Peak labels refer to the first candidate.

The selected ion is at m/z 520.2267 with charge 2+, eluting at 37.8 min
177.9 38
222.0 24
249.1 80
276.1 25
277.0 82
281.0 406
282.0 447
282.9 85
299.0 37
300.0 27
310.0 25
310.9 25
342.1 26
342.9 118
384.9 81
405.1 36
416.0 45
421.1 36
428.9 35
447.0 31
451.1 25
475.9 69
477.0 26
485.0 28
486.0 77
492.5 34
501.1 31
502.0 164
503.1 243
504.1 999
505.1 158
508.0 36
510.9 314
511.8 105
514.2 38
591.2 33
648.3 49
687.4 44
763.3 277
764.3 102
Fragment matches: 510.9 [p-H2O++]; 763.3 [y6+]; 277.0 [b2+]; 249.1 [a2+]; 648.3 [y5+]; 405.1 [y3+]; 591.2 [y4+]; 276.1 [y2+]
Top hit: FEDGWETR (very strong, 99%)
Theoretical neutral mass: 1038.4407 Da
Error: -1.8 ppm
Intensity explained: 20%
Observed mass: 1038.439 Da
Order not shown by the fragments: F1-E2, T7-R8

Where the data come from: Digestion enzyme: trypsin. Frag. method: CID. Fragments were measured at unit resolution, so match them within 0.5 m/z.